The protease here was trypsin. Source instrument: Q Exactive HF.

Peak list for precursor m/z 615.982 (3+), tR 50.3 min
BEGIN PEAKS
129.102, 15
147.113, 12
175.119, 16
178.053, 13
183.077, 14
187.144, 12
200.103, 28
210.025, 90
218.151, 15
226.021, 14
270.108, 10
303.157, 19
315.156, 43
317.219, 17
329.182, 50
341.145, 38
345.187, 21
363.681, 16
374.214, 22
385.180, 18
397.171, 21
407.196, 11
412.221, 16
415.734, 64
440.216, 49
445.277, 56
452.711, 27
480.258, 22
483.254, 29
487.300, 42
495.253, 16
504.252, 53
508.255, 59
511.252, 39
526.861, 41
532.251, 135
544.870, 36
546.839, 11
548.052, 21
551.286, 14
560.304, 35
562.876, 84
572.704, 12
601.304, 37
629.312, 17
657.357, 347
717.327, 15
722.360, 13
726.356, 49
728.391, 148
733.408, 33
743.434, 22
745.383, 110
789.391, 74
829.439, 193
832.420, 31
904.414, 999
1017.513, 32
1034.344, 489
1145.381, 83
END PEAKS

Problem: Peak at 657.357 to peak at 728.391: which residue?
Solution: The step is 71.034; alanine (A) has residue mass 71.037 and matches it.

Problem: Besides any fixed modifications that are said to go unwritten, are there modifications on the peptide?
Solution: No, nothing to report.

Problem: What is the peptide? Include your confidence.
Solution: STRYPPSDITAPDGAVAK
Assignment confidence: 99%

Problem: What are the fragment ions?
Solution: y1-H2O (129.102) | y1 (147.113) | y2 (218.151) | internal PDG (270.108) | b5++ (303.157) | y3 (317.219) | y7++ (329.182) | internal APDG (341.145) | b3 (345.187) | internal PPSD (397.171) | internal PDGAV (440.216) | y5 (445.277) | b8++ (452.711) | a4 (480.258) | b4 (508.255) | internal PDGAVA (511.252) | y6 (560.304) | y7 (657.357) | y8 (728.391) | b7 (789.391) | y9 (829.439) | b8 (904.414) | b9 (1017.513)

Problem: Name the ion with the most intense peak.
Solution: m/z 904.414 is b8: the first 8 residues (STRYPPSD), charge 1+.

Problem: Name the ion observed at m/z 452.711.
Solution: What appears at m/z 452.711 is b8++, namely the first 8 residues (STRYPPSD), charge 2+.

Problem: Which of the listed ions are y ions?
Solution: y1, y2, y3, y5, y6, y7, y8 and y9.

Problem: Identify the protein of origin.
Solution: Ubiquinol oxidase (CHLRE_03g172500v5, A8IEF7), residues 96 to 113.